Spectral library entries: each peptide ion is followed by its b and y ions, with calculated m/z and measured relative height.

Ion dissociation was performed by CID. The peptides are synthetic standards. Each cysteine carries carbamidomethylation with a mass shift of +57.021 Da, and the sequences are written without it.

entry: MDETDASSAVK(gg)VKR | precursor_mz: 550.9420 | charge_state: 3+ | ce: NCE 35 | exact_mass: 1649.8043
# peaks
901.56:2 = y(7)+,
760.39:100 = y(13)++,
743.49:3 = y(5)+,
702.88:92 = y(12)++,
674.81:5 = b(12)++,
663.23:1 = b(6)+,
644.42:2 = y(4)+,
638.35:41 = y(11)++,
592.19:2 = b(5)+,
587.83:37 = y(10)++,
530.32:20 = y(9)++,
494.80:10 = y(8)++,
477.16:3 = b(4)+,
451.28:4 = y(7)++,
402.28:4 = y(3)+,
376.12:7 = b(3)+,
372.25:2 = y(5)++,
247.07:18 = b(2)+,
201.64:1 = y(3)++

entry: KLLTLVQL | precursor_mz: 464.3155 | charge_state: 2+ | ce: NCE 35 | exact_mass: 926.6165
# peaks
796.53:99 = b(7)+,
686.44:5 = y(6)+,
668.47:100 = b(6)+,
573.36:28 = y(5)+,
569.40:39 = b(5)+,
472.31:7 = y(4)+,
456.32:27 = b(4)+,
398.77:81 = b(7)++,
359.23:31 = y(3)+,
355.27:32 = b(3)+,
334.74:15 = b(6)++,
260.16:46 = y(2)+,
242.19:34 = b(2)+,
228.66:2 = b(4)++,
132.10:4 = y(1)+

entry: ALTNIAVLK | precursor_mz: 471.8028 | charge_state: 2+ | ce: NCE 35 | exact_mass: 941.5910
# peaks
796.49:6 = b(8)+,
758.48:100 = y(7)+,
683.41:8 = b(7)+,
657.43:15 = y(6)+,
584.34:9 = b(6)+,
543.39:6 = y(5)+,
513.30:8 = b(5)+,
436.28:8 = y(8)++,
430.30:17 = y(4)+,
400.22:3 = b(4)+,
379.74:16 = y(7)++,
359.27:14 = y(3)+,
286.18:7 = b(3)+,
260.20:13 = y(2)+,
185.13:27 = b(2)+,
147.11:4 = y(1)+

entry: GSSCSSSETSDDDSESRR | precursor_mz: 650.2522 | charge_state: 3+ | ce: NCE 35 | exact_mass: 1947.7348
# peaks
902.85:41 = y(16)++,
859.33:46 = y(15)++,
779.32:100 = y(14)++,
735.80:48 = y(13)++,
692.28:27 = y(12)++,
634.33:2 = y(5)+,
584.25:9 = y(10)++,
566.19:52 = b(6)+,
533.72:2 = y(9)++,
490.21:2 = y(8)++,
479.16:2 = b(5)+,
432.69:7 = y(7)++,
392.12:2 = b(4)+,
375.18:5 = y(6)++,
317.67:4 = y(5)++

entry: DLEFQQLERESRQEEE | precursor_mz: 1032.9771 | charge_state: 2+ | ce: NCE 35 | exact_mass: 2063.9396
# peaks
1375.65:2 = b(11)+,
1288.62:12 = b(10)+,
1159.57:3 = b(9)+,
1062.48:6 = y(8)+,
1003.47:3 = b(8)+,
975.46:100 = y(15)++,
959.45:26 = b(15)++,
918.92:4 = y(14)++,
906.38:5 = y(7)+,
894.93:17 = b(14)++,
874.43:2 = b(7)+,
854.40:25 = y(13)++,
830.41:3 = b(13)++,
780.87:2 = y(12)++,
777.34:16 = y(6)+,
766.38:7 = b(12)++,
761.35:1 = b(6)+,
716.84:2 = y(11)++,
690.31:3 = y(5)+,
358.16:1 = b(3)+

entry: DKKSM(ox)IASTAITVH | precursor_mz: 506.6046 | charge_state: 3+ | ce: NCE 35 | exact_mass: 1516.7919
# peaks
877.44:4 = b(8)+,
799.43:15 = y(8)+,
790.41:13 = b(7)+,
728.39:100 = y(7)+,
719.38:7 = b(6)+,
701.89:4 = y(13)++,
681.87:43 = b(13)++,
641.36:65 = y(6)+,
637.84:17 = y(12)++,
632.33:26 = b(12)++,
606.29:9 = b(5)+,
581.81:20 = b(11)++,
573.79:13 = y(11)++,
540.31:48 = y(5)+,
530.28:4 = y(10)++,
525.27:24 = b(10)++,
489.75:26 = b(9)++,
469.28:74 = y(4)+,
459.26:7 = b(4)+,
456.76:26 = y(9)++,
439.23:15 = b(8)++,
400.22:4 = y(8)++,
395.71:63 = b(7)++,
372.22:11 = b(3)+,
364.70:15 = y(7)++,
360.19:13 = b(6)++,
356.19:22 = y(3)+,
321.18:15 = y(6)++,
270.66:4 = y(5)++,
255.15:11 = y(2)+,
244.13:4 = b(2)+,
235.14:15 = y(4)++,
156.08:26 = y(1)+

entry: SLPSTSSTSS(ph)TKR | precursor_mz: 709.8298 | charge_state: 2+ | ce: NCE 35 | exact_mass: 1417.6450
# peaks
1218.54:3 = y(11)+,
1121.48:2 = y(10)+,
1034.45:1 = y(9)+,
933.40:2 = y(8)+,
846.37:2 = y(7)+,
666.31:2 = y(12)++,
609.77:100 = y(11)++,
561.25:60 = y(10)++,
517.73:2 = y(9)++,
404.26:1 = y(3)+